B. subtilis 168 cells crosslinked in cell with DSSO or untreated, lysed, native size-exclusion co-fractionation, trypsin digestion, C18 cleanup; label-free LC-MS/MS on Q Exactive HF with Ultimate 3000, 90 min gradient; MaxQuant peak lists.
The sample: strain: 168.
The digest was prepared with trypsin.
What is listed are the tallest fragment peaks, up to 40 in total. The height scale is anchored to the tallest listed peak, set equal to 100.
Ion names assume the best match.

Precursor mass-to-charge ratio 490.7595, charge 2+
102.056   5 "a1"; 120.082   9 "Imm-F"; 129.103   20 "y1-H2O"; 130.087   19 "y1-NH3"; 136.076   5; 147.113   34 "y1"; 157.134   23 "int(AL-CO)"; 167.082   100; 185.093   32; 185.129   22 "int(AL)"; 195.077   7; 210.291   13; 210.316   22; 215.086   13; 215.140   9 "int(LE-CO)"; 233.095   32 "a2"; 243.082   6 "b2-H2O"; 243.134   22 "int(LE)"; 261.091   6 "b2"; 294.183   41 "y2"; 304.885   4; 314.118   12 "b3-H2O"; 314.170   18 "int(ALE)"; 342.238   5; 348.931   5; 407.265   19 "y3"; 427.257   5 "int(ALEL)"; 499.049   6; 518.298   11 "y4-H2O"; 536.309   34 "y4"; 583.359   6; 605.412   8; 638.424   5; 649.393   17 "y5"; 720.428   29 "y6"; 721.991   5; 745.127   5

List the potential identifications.
EMALELFK
Estimated confidence: high, 90%

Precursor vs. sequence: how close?
The calculated m/z is 490.7597, so the error is -0.4 ppm.

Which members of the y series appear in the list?
y1, y2, y3, y4, y5 and y6.